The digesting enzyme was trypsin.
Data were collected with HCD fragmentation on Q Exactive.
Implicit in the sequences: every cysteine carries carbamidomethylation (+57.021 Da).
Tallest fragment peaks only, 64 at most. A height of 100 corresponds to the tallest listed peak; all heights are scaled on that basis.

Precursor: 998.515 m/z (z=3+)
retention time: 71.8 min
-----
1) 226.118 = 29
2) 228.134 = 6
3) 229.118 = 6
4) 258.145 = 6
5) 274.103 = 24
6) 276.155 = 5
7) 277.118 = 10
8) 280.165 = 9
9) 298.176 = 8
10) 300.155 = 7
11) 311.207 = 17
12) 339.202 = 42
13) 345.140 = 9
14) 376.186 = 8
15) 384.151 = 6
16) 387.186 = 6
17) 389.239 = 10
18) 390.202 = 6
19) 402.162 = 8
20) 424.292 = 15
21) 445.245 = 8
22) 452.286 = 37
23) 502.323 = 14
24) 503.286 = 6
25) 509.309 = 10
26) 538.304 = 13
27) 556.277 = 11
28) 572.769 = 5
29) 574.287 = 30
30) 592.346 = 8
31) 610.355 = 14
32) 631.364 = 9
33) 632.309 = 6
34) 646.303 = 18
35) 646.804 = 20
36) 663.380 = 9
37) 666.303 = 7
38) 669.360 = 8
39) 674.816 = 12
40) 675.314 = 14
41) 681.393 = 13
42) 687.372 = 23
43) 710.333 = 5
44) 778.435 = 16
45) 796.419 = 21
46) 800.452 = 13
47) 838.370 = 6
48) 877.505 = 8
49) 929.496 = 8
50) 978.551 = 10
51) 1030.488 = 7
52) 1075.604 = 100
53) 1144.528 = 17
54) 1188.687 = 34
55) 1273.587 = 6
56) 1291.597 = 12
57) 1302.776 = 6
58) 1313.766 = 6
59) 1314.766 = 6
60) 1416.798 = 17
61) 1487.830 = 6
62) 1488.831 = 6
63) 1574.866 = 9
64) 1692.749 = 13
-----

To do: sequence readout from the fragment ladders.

A precursor at m/z 998.515 with charge 3+ means a neutral mass of 2992.523 Da.

y series (read from the C-terminus; start 19.018, water plus a proton):
y2 276.155: +257.137 = maybe E + K, or R + T; order not shown
y3 389.239: +113.084 = L/I
y4 502.323: +113.084 = L/I
y5 631.364: +129.041 = E
y6 778.435: +147.071 = F
y7 877.505: +99.070 = V
y8 978.551: +101.046 = T
y9 1075.604: +97.053 = P
y10 1188.687: +113.083 = L/I
y12 1416.798: +228.111 = maybe D + L/I, or E + V, or M + P; order not shown
y13 1487.830: +71.032 = A
y14 1574.866: +87.036 = S
From the last y ion to the whole peptide (MH+): 1418.66 = an unresolved gap

For the b series, read from the N-terminus and start from a proton (1.007):
b ion 226.118: +225.111 = maybe P + Q; order not shown
b ion 339.202: +113.084 = L/I
b ion 452.286: +113.084 = L/I
b ion 509.309: +57.023 = G
b ion 610.355: +101.046 = T
b ion 681.393: +71.038 = A
b ion 796.419: +115.026 = D
b ion 1030.488: +234.069 = maybe M(+15.99) + S; order not shown
b ion 1144.528: +114.040 = N
b ion 1291.597: +147.069 = F
b ion 1692.749: +401.152 = an unresolved gap

From b 1291.597, y 1574.866 and the neutral mass: 128.07 = maybe Q, or A + G; order not shown
From b 1692.749, y 1416.798 and the neutral mass: 115.01 = D
From b 1692.749, y 1188.687 and the neutral mass: 113.10 = L/I

These steps get as far as [225.111 Da]LLGTAD[234.069 Da]NF[128.07 Da]SADLLPTVFELL[257.137 Da], leaving the gaps open. L = Leu or Ile.

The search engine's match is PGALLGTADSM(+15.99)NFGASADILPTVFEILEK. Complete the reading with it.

225.111: PGA, 225.111 by calculation
234.069: SM(+15.99), 234.067 by calculation
128.07: GA, 128.059 by calculation
257.137: EK, 257.138 by calculation
The whole peptide comes to 2992.510 Da, against 2992.523 measured.

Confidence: confident
Peak labels:
m/z 276.155: y2
m/z 389.239: y3
m/z 502.323: y4
m/z 631.364: y5
m/z 778.435: y6
m/z 877.505: y7
m/z 978.551: y8
m/z 1075.604: y9
m/z 538.304: y9++
m/z 1188.687: y10
m/z 1416.798: y12
m/z 1487.830: y13
m/z 1574.866: y14
m/z 226.118: b3
m/z 339.202: b4
m/z 452.286: b5
m/z 509.309: b6
m/z 610.355: b7
m/z 681.393: b8
m/z 796.419: b9
m/z 1030.488: b11
m/z 1144.528: b12
m/z 1291.597: b13
m/z 1692.749: b18
m/z 258.145: y2-H2O
m/z 592.346: b7-H2O
m/z 663.380: b8-H2O
m/z 1273.587: b13-H2O
m/z 311.207: a4
m/z 424.292: a5
m/z 229.118: internal DI
m/z 274.103: internal ADS
m/z 277.118: internal FE
m/z 280.165: internal PTV-H2O
m/z 298.176: internal PTV
m/z 300.155: internal ADI
m/z 345.140: internal GTAD
m/z 376.186: internal VFE
m/z 387.186: internal SADI
m/z 390.202: internal FEI
m/z 445.245: internal PTVF
m/z 503.286: internal FEIL
m/z 574.287: internal PTVFE
m/z 687.372: internal PTVFEI
m/z 1488.831: y13 isotope